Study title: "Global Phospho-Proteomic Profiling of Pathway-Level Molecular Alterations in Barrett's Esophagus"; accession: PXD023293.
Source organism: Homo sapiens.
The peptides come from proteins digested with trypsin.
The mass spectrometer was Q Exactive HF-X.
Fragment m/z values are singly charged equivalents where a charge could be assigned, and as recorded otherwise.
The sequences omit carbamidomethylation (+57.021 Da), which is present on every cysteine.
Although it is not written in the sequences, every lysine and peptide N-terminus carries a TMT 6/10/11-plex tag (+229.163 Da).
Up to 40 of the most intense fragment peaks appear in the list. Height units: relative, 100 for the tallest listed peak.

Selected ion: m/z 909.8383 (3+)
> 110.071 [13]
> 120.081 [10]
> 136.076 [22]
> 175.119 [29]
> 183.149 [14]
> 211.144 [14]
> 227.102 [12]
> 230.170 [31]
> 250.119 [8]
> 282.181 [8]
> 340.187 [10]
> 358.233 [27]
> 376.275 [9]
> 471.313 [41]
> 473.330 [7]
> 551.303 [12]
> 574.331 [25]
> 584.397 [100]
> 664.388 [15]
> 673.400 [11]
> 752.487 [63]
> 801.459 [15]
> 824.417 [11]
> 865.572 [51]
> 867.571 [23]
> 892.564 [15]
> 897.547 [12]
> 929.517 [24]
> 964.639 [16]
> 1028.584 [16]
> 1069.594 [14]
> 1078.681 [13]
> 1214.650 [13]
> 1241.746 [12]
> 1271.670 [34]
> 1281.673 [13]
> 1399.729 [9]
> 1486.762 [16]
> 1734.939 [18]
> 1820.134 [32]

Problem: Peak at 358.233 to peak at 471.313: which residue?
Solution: The residue mass of leucine or isoleucine (L/I) is 113.084, which matches the gap of 113.080.

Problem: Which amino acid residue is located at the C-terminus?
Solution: Arginine, symbol R.

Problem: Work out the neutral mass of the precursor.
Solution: 2726.493 Da = 3 × (m/z − 1.00728).

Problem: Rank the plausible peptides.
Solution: QLIPALVNYSQGGEVQQVSQAIR
Confidence: near certain, 99%

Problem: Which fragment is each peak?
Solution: 136.076 imm(Y), 175.119 y1, 183.149 internal IP-CO, 211.144 internal IP, 230.170 whole tag, 282.181 internal IPA, 358.233 b1, 471.313 b2, 574.331 y5, 584.397 b3, 673.400 y6, 752.487 b5, 801.459 y7, 865.572 b6, 929.517 y8, 964.639 b7, 1028.584 y9, 1078.681 b8, 1214.650 y11, 1241.746 b9, 1271.670 y12, 1399.729 y13, 1486.762 y14